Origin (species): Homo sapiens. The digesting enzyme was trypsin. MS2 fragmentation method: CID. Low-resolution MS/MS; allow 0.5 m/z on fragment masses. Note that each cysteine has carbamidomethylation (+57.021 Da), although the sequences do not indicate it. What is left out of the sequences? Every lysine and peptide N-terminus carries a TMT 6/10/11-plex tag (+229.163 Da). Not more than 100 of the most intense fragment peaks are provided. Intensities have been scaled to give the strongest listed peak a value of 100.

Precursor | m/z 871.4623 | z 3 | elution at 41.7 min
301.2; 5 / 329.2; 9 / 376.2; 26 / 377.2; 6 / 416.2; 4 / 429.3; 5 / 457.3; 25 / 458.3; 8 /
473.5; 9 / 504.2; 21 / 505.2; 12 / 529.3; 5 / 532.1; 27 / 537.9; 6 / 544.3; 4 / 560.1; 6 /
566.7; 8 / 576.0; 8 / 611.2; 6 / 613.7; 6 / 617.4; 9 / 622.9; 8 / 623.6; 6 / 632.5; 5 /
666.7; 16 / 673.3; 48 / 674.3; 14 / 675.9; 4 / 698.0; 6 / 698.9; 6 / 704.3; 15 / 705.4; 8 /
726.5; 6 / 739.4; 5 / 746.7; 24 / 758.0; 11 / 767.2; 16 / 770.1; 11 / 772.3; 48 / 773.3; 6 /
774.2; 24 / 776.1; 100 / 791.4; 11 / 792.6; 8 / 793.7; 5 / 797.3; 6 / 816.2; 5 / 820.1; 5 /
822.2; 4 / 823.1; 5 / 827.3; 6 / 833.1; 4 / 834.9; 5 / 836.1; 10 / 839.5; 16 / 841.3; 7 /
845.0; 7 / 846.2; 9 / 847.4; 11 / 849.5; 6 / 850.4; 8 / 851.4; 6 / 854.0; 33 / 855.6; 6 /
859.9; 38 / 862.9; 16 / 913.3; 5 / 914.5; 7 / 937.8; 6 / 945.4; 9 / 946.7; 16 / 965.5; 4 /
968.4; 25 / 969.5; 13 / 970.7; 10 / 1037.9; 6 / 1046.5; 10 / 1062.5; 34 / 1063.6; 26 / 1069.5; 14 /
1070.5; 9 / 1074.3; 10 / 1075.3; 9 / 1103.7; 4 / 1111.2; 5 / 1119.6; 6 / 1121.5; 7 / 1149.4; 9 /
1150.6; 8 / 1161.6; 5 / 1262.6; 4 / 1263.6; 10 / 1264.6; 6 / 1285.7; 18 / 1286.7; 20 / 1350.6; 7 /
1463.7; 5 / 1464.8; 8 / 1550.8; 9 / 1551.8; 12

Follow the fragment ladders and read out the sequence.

Precursor at m/z 871.4623 and 3+, hence neutral mass 2611.365 Da.

y-ion ladder, read starting at the C-terminus, from H2O plus a proton (19.018):
y1 376.2: +357.2 = K(+229.16)
y2 504.2: +128.0 = Q
y3 617.4: +113.2 = L/I
y4 704.3: +86.9 = S
y5 791.4: +87.1 = S
y7 965.5: +174.1 = tentatively S + S
y8 1062.5: +97.0 = P
y9 1149.4: +86.9 = S
y10 1263.6: +114.2 = N
y11 1350.6: +87.0 = S
Spacing between the final y ion and MH+: 1261.8 = residues left unassigned

b-ion ladder, read starting at the N-terminus, from a single proton (1.007):
b1 329.2: +328.2 = V with the terminal +229.16
b2 416.2: +87.0 = S
b3 529.3: +113.1 = L/I
b? 945.4: +416.1 = residues left unassigned
b? 1074.3: +128.9 = E
b? 1161.6: +87.3 = S
b? 1262.6: +101.0 = T
b? 1463.7: +201.1 = perhaps N + S (order unknown)
b? 1550.8: +87.1 = S

So far the sequence reads VSL(416.1 Da)ESTSNSP(174.1 Da)SSLQK, with masses in place of the unread parts. Leu and Ile weigh the same, so both are written L.

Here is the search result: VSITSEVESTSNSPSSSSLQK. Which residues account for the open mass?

Gap 416.1 -> TSEV (416.191)
Gap 174.1 -> SS (174.064)
Total: 2611.359 Da calculated, 2611.365 Da from the precursor.

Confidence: 99%
Peak identities:
ion	m/z
b13^2	776.1
y8	1062.5
y1	376.2
y8 isotope	1063.6
y2	504.2
y4	704.3
y5	791.4
y13^2	770.1
b8	1074.3
y10	1263.6
b1	329.2
b7	945.4
y9	1149.4
b13	1550.8
y3	617.4
y4 isotope	705.4
b10-H2O^2	622.9
y11	1350.6
y12^2	726.5
y1 isotope	377.2
y10 isotope	1264.6
b3	529.3
b9	1161.6
a1	301.2
b12	1463.7
b10	1262.6
b2	416.2
y7	965.5